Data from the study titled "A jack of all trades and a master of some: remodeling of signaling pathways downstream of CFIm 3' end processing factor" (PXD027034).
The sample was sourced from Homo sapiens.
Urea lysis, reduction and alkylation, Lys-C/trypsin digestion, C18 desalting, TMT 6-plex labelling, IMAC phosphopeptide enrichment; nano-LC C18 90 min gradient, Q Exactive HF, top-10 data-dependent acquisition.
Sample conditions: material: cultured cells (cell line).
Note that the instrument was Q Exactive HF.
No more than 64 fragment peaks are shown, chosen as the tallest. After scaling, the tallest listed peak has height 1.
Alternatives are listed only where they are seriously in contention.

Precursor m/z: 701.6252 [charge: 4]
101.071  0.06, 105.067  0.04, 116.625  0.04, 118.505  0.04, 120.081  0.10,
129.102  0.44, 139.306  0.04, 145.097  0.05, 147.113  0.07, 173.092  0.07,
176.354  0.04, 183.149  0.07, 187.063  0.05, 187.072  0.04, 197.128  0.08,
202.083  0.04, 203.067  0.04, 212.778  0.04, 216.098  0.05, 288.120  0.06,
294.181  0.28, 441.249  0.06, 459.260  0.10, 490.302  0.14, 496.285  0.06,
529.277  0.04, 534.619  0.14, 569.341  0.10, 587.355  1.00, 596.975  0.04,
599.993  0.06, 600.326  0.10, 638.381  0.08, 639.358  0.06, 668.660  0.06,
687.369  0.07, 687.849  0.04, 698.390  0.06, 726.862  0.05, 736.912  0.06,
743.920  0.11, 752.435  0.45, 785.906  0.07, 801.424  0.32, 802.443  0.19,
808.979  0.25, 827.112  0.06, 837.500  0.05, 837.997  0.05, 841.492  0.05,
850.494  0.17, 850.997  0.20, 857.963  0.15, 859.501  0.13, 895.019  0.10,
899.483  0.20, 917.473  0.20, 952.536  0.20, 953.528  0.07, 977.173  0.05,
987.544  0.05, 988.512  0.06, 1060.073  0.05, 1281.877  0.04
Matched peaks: y1 +K = 147.113 | y2 +F = 294.181 | y3++ +V = 197.128 | y4 +P = 490.302 | y5 +P = 587.355 | y7 +SQ = 802.443 | y8 +D = 917.473 | y9 +A = 988.512 | b11++ = 687.369 | b13++ +LD = 801.424 | b13+++ = 534.619 | b14++ +L = 857.963 | y1-H2O = 129.102 | y6-NH3 = 698.390 | b11-H3PO4++ = 638.381 | b13-H3PO4++ = 752.435 | b14-H3PO4++ = 808.979 | b15-H3PO4++ = 859.501 | b16-H3PO4++ = 895.019 | b17-H3PO4++ = 952.536 | b19-H3PO4++ = 1060.073 | int. TA-CO = 145.097 | int. TA = 173.092 | int. AD = 187.072 | int. DS = 203.067 | int. SQ = 216.098 | int. TAD = 288.120 | int. PPVF = 441.249 | imm Q = 101.071 | imm F = 120.081
Match: KVPRVS[Phospho]LERLDLDLTADSQPPVFK - firm, 99%
Mods: phosphorylation on S6
Calculated mass: 2802.4681 Da
Mass error: +1.3 ppm
Species: Homo sapiens
Neutral mass: 2802.472 Da